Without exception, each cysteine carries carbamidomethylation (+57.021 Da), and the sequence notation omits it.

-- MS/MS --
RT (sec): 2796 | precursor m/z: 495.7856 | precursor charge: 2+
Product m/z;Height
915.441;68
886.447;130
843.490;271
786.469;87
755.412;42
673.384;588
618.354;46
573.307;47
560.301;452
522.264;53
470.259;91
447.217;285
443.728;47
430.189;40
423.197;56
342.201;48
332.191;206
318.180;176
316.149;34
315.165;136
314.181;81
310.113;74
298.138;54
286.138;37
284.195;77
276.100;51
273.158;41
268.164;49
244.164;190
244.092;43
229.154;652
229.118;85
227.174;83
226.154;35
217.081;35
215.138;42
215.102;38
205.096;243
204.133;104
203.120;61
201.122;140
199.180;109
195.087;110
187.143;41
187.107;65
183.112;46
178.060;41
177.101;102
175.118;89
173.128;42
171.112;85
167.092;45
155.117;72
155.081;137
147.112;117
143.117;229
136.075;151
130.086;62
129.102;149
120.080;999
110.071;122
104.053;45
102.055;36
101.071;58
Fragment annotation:
* 120.080 = imm(F)
* 673.384 = y6
* 560.301 = y5
* 447.217 = y4
* 843.490 = y8
* 205.096 = b2
* 143.117 = internal GI-CO
* 332.191 = y3
* 318.180 = b3
* 129.102 = y1-H2O
* 201.122 = internal LD-CO
* 315.165 = y3-NH3
* 147.112 = y1
* 199.180 = internal IL-CO
* 204.133 = y2
* 177.101 = a2
* 470.259 = internal LLDQ
* 786.469 = y7
* 171.112 = internal GI
* 229.118 = internal LD
* 227.174 = internal IL
* 314.181 = y3-H2O
* 284.195 = internal GIL
* 187.107 = y2-NH3
* 130.086 = y1-NH3
* 101.071 = imm(Q)
* 342.201 = internal LLD
* 244.092 = internal DQ
* 430.189 = y4-NH3
First choice: FGILLDQGK (99%)
Formula: C46H75N11O13 | Intensity explained: 65% | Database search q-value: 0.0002 | Source protein: Clathrin heavy chain (LOC116303332, A0A6P8IR16) | Precursor neutral mass: 989.557 Da | Termini: one end was not made by the enzyme

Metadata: Sample source (organism): Actinia fragacea. Recorded for this sample: extract: SDT buffer protein extract, trypsin digest. Protease used: trypsin. The peptides were measured on Q Exactive HF.